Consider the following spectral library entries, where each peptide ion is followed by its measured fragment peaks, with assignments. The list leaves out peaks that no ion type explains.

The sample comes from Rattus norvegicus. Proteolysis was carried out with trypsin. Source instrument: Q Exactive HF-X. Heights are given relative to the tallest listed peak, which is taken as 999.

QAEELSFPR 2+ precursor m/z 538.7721
200.100 : 126 (b2),
241.080 : 307 (EE-H2O internal),
259.090 : 250 (EE internal),
272.170 : 448 (y2),
311.140 : 150 (b3-H2O),
312.120 : 248 (b3-NH3),
329.150 : 67 (b3),
419.240 : 293 (y3),
440.180 : 104 (b4-H2O),
441.160 : 106 (b4-NH3),
506.270 : 999 (y4),
529.770 : 635 (precursor-H2O²⁺),
619.360 : 746 (y5),
730.390 : 121 (y6-H2O),
748.400 : 472 (y6),
859.430 : 88 (y7-H2O),
877.440 : 622 (y7),
948.480 : 177 (y8)
Assignment confidence: 99%

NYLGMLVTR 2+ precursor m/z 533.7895
250.120 : 971 (a2),
259.140 : 76 (y2-NH3),
261.090 : 41 (b2-NH3),
276.170 : 45 (y2),
278.110 : 244 (b2),
358.210 : 39 (y3-NH3),
373.190 : 45 (b3-H2O),
374.170 : 48 (b3-NH3),
375.230 : 89 (y3),
391.200 : 157 (b3),
401.220 : 42 (GMLV internal),
415.240 : 33 (LGML internal),
471.290 : 33 (y4-NH3),
488.320 : 141 (y4),
619.360 : 111 (y5),
659.360 : 25 (y6-NH3),
676.380 : 999 (y6),
789.460 : 776 (y7)
Assignment confidence: 99%

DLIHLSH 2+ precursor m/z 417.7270
201.120 : 999 (a2),
225.100 : 184 (y2-H2O),
229.120 : 254 (b2),
243.110 : 505 (y2),
247.130 : 355 (y4²⁺),
251.150 : 524 (IH internal),
303.670 : 141 (y5²⁺),
338.180 : 165 (y3-H2O),
356.190 : 283 (y3),
475.240 : 80 (y4-H2O),
479.260 : 59 (b4),
493.250 : 248 (y4),
606.340 : 100 (y5),
661.370 : 76 (b6-H2O)
Assignment confidence: 90%